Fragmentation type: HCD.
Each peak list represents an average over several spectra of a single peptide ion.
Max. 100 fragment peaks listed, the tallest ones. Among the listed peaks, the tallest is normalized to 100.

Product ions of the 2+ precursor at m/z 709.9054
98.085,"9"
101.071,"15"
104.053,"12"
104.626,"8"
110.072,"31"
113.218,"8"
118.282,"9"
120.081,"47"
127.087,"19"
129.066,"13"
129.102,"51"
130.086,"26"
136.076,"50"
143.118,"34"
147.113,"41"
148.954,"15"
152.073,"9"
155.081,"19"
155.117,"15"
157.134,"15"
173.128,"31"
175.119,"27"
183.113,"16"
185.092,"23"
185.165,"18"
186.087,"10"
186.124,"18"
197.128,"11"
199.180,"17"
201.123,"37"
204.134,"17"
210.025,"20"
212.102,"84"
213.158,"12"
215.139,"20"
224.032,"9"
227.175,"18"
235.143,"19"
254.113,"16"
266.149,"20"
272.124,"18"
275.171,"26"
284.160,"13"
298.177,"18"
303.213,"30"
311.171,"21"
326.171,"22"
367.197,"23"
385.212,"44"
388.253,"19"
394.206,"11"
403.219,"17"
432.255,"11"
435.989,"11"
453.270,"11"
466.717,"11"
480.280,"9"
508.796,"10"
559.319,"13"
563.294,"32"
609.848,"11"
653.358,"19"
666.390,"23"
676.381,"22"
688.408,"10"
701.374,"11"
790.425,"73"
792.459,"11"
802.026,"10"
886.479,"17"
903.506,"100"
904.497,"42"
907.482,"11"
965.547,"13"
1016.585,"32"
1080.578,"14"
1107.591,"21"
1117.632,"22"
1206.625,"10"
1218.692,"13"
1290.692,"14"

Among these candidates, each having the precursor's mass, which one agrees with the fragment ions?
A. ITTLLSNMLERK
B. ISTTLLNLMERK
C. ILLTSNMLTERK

ISTTLLNLMERK, choice B. The number of matched b and y ions is 7 for A, 16 for B and 6 for C.

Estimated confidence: high
Matched peaks: 147.113 [y1], 303.213 [y2], 432.255 [y3], 563.294 [y4], 676.381 [y5], 790.425 [y6], 903.506 [y7], 1016.585 [y8], 508.796 [y8++], 1117.632 [y9], 559.319 [y9++], 1218.692 [y10], 609.848 [y10++], 653.358 [y11++], 201.123 [b2], 403.219 [b4], 129.102 [y1-H2O], 130.086 [y1-NH3], 886.479 [y7-NH3], 183.113 [b2-H2O], 284.160 [b3-H2O], 385.212 [b4-H2O], 173.128 [a2], 104.053 [imm. M], 904.497 [y7 isotope]